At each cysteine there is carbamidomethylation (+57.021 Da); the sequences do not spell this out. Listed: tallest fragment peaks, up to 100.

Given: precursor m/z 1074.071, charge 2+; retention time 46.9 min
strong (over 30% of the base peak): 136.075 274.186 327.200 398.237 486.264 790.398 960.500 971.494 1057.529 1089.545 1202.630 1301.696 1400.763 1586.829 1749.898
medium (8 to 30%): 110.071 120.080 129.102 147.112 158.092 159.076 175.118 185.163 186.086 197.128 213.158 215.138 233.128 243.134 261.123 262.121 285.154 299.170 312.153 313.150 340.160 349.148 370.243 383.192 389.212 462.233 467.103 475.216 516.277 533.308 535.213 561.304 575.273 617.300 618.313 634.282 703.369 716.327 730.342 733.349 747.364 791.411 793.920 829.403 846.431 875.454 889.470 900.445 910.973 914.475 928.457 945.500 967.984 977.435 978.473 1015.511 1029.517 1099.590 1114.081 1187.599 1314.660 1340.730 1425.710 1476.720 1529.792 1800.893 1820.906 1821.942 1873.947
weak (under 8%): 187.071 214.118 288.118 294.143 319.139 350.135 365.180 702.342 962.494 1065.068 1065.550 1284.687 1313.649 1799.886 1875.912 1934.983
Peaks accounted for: 136.075 [imm Y], 158.092 [y1-NH3], 159.076 [GE-CO internal], 175.118 [y1], 185.163 [a2], 186.086 [NA internal], 187.071 [GE internal], 213.158 [b2], 214.118 [VN internal], 215.138 [IE-CO internal], 243.134 [IE internal], 274.186 [y2], 285.154 [VNA internal], 327.200 [b3], 349.148 [NAY internal], 350.135 [YGE internal], 370.243 [a4], 389.212 [y3], 398.237 [b4], 533.308 [a5], 561.304 [b5], 575.273 [y5], 618.313 [b6], 703.369 [y6], 730.342 [b7-NH3], 747.364 [b7], 790.398 [y7], 793.920 [y15++], 829.403 [b8-NH3], 846.431 [b8], 875.454 [y16++], 889.470 [y8], 910.973 [y17++], 945.500 [b9], 960.500 [y9], 967.984 [y18++], 1065.068 [precursor-H2O++], 1065.550 [precursor-NH3++], 1089.545 [y10], 1202.630 [y11], 1284.687 [y12-NH3], 1301.696 [y12], 1400.763 [y13], 1529.792 [y14], 1586.829 [y15], 1749.898 [y16], 1820.906 [y17], 1873.947 [b18], 1934.983 [y18]
Top candidate: LVNAYGEVVIEAVSKGEDVR (secure)
Chemical formula: C94H155N25O32; Calculated mass: 2146.1270 Da; Explained intensity: 68%; Bonds covered: 17 of 19; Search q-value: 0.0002

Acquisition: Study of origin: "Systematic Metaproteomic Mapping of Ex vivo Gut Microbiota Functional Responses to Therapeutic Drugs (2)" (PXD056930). Sample details: organism: human gut metagenome; material: feces (ex vivo cultured gut microbiota). Protease for the digest: trypsin. Instrument: Orbitrap Exploris 480, HCD.